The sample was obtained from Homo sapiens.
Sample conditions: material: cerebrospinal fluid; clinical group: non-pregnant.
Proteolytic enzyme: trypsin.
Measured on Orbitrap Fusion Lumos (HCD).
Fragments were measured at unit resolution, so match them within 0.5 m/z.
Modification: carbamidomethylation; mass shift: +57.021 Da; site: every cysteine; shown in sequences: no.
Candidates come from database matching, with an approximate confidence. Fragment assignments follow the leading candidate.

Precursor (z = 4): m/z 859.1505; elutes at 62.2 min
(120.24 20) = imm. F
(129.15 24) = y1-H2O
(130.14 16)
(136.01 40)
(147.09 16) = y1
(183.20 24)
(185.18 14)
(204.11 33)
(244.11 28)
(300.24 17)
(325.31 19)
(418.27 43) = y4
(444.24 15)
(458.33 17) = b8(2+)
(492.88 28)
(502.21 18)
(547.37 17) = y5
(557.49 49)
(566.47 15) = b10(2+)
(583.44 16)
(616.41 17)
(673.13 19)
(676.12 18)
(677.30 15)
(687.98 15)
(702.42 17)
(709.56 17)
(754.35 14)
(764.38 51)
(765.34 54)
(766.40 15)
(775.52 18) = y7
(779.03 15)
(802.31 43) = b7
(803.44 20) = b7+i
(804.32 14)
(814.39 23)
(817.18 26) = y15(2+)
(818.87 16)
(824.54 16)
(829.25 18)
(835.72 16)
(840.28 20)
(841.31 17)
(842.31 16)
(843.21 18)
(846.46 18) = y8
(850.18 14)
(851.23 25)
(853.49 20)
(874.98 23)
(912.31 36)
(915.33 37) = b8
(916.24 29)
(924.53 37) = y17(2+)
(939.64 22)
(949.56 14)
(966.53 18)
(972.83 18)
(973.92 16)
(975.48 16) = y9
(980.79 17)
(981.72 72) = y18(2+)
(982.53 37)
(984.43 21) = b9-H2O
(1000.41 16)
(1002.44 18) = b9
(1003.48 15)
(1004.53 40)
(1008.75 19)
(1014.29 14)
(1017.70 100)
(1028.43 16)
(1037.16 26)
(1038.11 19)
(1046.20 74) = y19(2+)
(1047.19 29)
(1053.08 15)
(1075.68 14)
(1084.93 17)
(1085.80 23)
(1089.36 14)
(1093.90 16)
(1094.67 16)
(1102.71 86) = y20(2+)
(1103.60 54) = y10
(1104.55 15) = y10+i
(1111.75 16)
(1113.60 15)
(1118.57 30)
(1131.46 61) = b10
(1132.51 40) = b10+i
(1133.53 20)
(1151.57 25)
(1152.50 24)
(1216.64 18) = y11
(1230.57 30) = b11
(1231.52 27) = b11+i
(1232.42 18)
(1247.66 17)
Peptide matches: {"HSGFEDELSEVLENQSSQ[Deamidated]AELKEAVEEPSSK": "tentative", "HSGFEDELSEVLENQ[Deamidated]SSQAELKEAVEEPSSK": "speculative", "HSGFEDELSEVLEN[Deamidated]QSSQAELKEAVEEPSSK": "speculative"}
Positional isomers that this scan does not fully resolve.
Organism: Homo sapiens